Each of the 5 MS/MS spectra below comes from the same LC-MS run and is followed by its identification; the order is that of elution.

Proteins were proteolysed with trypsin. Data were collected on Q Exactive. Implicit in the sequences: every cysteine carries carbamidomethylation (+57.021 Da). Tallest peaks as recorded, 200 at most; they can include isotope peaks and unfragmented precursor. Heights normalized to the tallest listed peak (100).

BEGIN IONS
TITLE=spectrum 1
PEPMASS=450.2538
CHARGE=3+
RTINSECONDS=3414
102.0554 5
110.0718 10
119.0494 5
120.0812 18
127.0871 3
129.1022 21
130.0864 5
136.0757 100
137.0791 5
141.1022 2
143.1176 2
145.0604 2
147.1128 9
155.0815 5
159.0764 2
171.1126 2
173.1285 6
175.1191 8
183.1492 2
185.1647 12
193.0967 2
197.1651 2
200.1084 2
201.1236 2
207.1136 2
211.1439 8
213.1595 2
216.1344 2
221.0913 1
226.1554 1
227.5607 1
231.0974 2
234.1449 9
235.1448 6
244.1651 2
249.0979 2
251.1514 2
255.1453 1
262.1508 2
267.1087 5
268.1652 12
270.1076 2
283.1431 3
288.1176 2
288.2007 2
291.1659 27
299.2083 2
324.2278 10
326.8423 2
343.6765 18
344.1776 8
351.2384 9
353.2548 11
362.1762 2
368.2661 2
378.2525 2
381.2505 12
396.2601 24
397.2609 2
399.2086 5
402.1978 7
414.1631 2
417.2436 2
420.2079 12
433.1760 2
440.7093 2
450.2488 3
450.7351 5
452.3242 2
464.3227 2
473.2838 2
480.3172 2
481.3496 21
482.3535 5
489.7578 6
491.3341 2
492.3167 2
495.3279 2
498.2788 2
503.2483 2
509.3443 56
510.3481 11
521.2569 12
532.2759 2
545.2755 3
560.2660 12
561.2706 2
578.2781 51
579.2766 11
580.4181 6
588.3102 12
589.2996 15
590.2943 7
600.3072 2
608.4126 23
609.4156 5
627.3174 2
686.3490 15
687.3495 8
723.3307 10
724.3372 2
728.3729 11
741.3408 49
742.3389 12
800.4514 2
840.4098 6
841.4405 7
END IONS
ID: KGPLIVYGTEGSK
Confidence: very high
Modified residues: none
Calculated mass: 1347.7398 Da
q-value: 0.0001
Observed mass: 1347.740 Da
Fragment matches:
mz,ion
147.1128,y1+
234.1449,y2+
291.1659,y3+
420.2079,y4+
521.2569,y5+
578.2781,y6+
741.3408,y7+
840.4098,y8+
396.2601,b4+
509.3443,b5+
608.4126,b6+
129.1022,y1-H2O+
130.0864,y1-NH3+
216.1344,y2-H2O+
402.1978,y4-H2O+
503.2483,y5-H2O+
560.2660,y6-H2O+
723.3307,y7-H2O+
378.2525,b4-H2O+
491.3341,b5-H2O+
492.3167,b5-NH3+
368.2661,a4+
481.3496,a5+
580.4181,a6+
127.0871,int GP-CO
145.0604,int GS
155.0815,int GP
159.0764,int GT
183.1492,int PL-CO
185.1647,int IV-CO
193.0967,int YG-CO
211.1439,int PL
213.1595,int IV
221.0913,int YG
231.0974,int TE
268.1652,int GPL
270.1076,int GTE-H2O
288.1176,int GTE
324.2278,int PLI
381.2505,int GPLI
102.0554,E immonium
136.0757,Y immonium
137.0791,Y immonium isotope
397.2609,b4+ isotope
482.3535,a5+ isotope
510.3481,b5+ isotope
561.2706,y6-H2O+ isotope
579.2766,y6+ isotope
609.4156,b6+ isotope
724.3372,y7-H2O+ isotope
742.3389,y7+ isotope

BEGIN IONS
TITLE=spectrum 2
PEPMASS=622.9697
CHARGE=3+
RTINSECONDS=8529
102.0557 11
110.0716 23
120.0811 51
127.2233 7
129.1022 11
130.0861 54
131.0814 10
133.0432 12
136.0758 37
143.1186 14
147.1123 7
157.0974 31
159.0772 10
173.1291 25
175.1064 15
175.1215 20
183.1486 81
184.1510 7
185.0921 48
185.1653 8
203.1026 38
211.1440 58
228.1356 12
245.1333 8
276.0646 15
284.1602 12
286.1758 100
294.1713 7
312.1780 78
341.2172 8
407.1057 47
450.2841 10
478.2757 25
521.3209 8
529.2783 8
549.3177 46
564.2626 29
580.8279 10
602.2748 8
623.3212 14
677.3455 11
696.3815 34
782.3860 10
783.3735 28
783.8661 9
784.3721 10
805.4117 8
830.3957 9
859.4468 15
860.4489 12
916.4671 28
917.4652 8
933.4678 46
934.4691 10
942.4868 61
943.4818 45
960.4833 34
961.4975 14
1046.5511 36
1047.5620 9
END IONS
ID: TTVCDMIIQQLHDHR
Confidence: very high
Modified residues: only the fixed ones
Calculated mass: 1865.8876 Da
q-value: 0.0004
Observed mass: 1865.887 Da
Fragment matches:
mz,ion
175.1215,y1+
312.1780,y2+
564.2626,y4+
677.3455,y5+
805.4117,y6+
933.4678,y7+
1046.5511,y8+
783.3735,y12++
203.1026,b2+
185.0921,b2-H2O+
284.1602,b3-H2O+
175.1064,a2+
407.1057,int CDM
110.0716,H immonium
133.0432,C(cam) immonium
934.4691,y7+ isotope
1047.5620,y8+ isotope

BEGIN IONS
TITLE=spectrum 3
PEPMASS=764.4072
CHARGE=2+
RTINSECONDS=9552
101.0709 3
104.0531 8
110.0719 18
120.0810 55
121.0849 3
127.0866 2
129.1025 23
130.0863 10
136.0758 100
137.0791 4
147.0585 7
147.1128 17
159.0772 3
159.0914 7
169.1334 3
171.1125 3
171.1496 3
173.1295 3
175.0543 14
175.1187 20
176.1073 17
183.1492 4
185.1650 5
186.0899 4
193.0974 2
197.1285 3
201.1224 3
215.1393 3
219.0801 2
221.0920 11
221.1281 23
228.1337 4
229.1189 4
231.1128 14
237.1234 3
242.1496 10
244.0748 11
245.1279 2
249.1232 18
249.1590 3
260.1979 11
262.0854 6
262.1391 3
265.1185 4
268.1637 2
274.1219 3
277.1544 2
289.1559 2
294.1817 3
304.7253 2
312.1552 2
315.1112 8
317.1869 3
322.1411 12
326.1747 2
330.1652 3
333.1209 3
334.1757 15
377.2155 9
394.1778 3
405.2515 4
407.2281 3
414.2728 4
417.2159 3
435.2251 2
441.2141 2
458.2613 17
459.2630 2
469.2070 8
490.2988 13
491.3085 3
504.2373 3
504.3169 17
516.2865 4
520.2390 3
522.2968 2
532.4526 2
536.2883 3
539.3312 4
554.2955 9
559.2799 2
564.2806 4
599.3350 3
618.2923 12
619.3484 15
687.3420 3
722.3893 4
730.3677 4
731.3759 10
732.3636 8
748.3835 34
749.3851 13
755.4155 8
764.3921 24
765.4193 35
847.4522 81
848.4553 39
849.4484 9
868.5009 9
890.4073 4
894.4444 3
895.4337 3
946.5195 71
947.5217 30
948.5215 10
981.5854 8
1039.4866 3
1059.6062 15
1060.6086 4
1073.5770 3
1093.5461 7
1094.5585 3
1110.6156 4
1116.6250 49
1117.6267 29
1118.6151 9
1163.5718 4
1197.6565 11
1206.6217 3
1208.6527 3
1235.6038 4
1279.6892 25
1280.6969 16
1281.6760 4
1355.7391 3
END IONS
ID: FTYGLVVEEITTR
Confidence: very high
Modified residues: none
Calculated mass: 1526.7981 Da
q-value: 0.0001
Observed mass: 1526.800 Da
Fragment matches:
mz,ion
175.1187,y1+
377.2155,y3+
490.2988,y4+
748.3835,y6+
847.4522,y7+
946.5195,y8+
1059.6062,y9+
1116.6250,y10+
1279.6892,y11+
249.1232,b2+
469.2070,b4+
730.3677,y6-H2O+
231.1128,b2-H2O+
394.1778,b3-H2O+
564.2806,b5-H2O+
221.1281,a2+
441.2141,a4+
171.1125,int GL
193.0974,int YG-CO
197.1285,int IT-H2O
201.1224,int VE-CO
215.1393,int IT
221.0920,int YG
229.1189,int VE
237.1234,int TY-CO
265.1185,int TY
322.1411,int TYG
334.1757,int YGL
435.2251,int TYGL
120.0810,F immonium
136.0758,Y immonium
121.0849,F immonium isotope
137.0791,Y immonium isotope
749.3851,y6+ isotope
848.4553,y7+ isotope
947.5217,y8+ isotope
948.5215,y8+ 2nd isotope
1060.6086,y9+ isotope
1117.6267,y10+ isotope
1280.6969,y11+ isotope

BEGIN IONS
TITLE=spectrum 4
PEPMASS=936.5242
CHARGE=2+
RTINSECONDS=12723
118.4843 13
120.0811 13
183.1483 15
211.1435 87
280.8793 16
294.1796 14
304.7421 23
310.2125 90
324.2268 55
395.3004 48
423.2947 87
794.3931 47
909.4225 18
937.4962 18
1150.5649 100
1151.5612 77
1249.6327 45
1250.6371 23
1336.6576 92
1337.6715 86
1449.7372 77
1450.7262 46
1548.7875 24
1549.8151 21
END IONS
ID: IPLVLSVGALDMVNFGAR
Confidence: high
Modified residues: none
Calculated mass: 1871.0339 Da
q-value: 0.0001
Observed mass: 1871.034 Da
Fragment matches:
mz,ion
794.3931,y7+
909.4225,y8+
1150.5649,y11+
1249.6327,y12+
1336.6576,y13+
1449.7372,y14+
211.1435,b2+
324.2268,b3+
423.2947,b4+
183.1483,a2+
395.3004,a4+
310.2125,int PLV
120.0811,F immonium
1151.5612,y11+ isotope
1250.6371,y12+ isotope
1337.6715,y13+ isotope

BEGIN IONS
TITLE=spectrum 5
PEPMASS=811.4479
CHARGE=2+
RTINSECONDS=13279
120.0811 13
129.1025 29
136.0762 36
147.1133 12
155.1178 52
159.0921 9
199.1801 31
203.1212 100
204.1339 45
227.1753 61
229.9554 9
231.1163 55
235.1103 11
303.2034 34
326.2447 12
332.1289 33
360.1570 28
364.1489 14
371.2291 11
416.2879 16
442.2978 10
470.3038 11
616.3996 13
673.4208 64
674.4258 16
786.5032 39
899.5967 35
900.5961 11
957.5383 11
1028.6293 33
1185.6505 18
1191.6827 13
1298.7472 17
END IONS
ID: VMEAYELIGSLLVGK
Confidence: very high
Modified residues: none
Calculated mass: 1620.8797 Da
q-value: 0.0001
Observed mass: 1620.881 Da
Fragment matches:
mz,ion
147.1133,y1+
204.1339,y2+
303.2034,y3+
416.2879,y4+
616.3996,y6+
673.4208,y7+
786.5032,y8+
899.5967,y9+
1028.6293,y10+
1191.6827,y11+
231.1163,b2+
360.1570,b3+
129.1025,y1-H2O+
203.1212,a2+
199.1801,int LI-CO
227.1753,int LI
326.2447,int LLV
332.1289,int MEA
364.1489,int EAY
371.2291,int LIGS
136.0762,Y immonium
674.4258,y7+ isotope
900.5961,y9+ isotope